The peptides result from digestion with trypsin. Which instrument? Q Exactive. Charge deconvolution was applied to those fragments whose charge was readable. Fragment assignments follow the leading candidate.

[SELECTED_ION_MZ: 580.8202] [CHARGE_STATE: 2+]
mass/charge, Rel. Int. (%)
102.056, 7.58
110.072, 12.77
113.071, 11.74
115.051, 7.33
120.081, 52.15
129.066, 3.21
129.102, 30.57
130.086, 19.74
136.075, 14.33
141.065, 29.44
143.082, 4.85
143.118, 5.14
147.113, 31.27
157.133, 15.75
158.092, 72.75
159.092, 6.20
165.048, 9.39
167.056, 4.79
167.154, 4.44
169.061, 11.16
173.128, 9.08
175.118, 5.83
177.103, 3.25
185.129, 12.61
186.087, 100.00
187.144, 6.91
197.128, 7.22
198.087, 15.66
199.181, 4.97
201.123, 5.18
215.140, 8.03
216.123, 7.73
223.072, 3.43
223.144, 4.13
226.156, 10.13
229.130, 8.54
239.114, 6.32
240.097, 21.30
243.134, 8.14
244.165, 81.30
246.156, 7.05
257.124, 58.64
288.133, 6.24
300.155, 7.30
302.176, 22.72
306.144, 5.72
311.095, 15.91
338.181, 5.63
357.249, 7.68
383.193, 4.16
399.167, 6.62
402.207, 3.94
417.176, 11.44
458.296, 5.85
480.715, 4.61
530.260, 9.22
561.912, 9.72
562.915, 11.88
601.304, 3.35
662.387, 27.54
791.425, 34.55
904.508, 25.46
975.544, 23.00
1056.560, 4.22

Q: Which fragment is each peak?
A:
147.113	y1 +K
244.165	y2 +P
357.249	y3 +L
458.296	y4 +T
662.387	y6 +GF
791.425	y7 +E
904.508	y8 +L
975.544	y9 +A
186.087	b2 +NA
257.124	b3 +A
129.102	y1-H2O
130.086	y1-NH3
226.156	y2-H2O
169.061	b2-NH3
239.114	b3-H2O
240.097	b3-NH3
158.092	a2
229.130	a3
143.082	int(AA)
157.133	int(AL-CO)
185.129	int(AL)
187.144	int(TL-CO)
197.128	int(TL-H2O)
215.140	int(TL)
243.134	int(LE)
288.133	int(GFT-H2O)
300.155	int(LEG)
306.144	int(GFT)
102.056	imm E
120.081	imm F

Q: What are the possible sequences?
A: NAALEGFTLPK
Chance of being right: 99%

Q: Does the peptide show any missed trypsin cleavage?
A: None.

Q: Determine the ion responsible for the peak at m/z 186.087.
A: m/z: 186.087 | Ion: b2 | Description: the first 2 residues (NA), charge 1+